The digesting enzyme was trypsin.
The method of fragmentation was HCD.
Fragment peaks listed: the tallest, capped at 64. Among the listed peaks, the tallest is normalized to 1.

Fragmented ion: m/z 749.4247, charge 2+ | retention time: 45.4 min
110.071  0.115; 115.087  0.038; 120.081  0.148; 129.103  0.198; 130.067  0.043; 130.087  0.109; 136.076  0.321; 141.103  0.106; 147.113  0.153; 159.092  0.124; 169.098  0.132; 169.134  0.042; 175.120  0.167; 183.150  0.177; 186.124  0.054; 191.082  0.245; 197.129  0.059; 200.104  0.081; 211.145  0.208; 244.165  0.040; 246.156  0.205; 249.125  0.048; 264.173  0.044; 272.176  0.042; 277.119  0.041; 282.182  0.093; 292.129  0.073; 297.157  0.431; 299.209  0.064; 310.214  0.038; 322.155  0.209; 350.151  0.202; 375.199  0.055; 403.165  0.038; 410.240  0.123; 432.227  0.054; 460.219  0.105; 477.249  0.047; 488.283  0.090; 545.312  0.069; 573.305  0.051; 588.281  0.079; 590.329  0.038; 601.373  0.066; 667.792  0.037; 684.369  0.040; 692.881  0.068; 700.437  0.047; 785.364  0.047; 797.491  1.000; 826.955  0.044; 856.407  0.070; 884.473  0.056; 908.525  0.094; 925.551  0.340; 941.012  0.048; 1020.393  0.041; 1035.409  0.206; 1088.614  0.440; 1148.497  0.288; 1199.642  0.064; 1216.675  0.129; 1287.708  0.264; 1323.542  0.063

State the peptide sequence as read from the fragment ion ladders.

Since the precursor at m/z 749.4247 has charge 2+, its neutral mass is 1496.835 Da.

Reading the y ions from the C-terminus, with water plus a proton (19.018) as the start:
y1 175.120: +156.102 = R
y2 246.156: +71.036 = A
y3 375.199: +129.043 = E
y4 488.283: +113.084 = L/I
y5 601.373: +113.090 = L/I
y6 700.437: +99.064 = V
y7 797.491: +97.054 = P
y8 925.551: +128.060 = Q
y9 1088.614: +163.063 = Y
y10 1216.675: +128.061 = Q
y11 1287.708: +71.033 = A
The last y ion falls 210.13 short of MH+, which corresponds to tentatively L/I + P, order unknown

Start at 1.007 (a proton) and follow the b series from the N-terminus:
b2 211.145: +210.138 = tentatively L/I + P, order unknown
b3 282.182: +71.037 = A
b4 410.240: +128.058 = Q
b5 573.305: +163.065 = Y

Sequence with mass gaps: (210.138 Da)AQYQPVLLEAR. L is written for L/I.

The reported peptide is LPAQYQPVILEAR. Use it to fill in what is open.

LP weighs 210.137, for the gap of 210.138.
Total: 1496.835 Da calculated, 1496.835 Da from the precursor.

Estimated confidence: 99%
Annotation:
mz,ion
136.076,imm. Y
141.103,internal-PA-CO
169.098,internal-PA
169.134,internal-PV-CO
175.120,y1
183.150,a2
197.129,internal-PV
200.104,internal-AQ
211.145,b2
246.156,y2
264.173,b3-H2O
282.182,b3
292.129,internal-QY
297.157,internal-PAQ
310.214,internal-PVI
375.199,y3
410.240,b4
460.219,internal-PAQY
488.283,y4
545.312,a5
573.305,b5
588.281,internal-PAQYQ
601.373,y5
684.369,y12-NH3^2
692.881,y12^2
700.437,y6
797.491,y7
908.525,y8-NH3
925.551,y8
1088.614,y9
1199.642,y10-NH3
1216.675,y10
1287.708,y11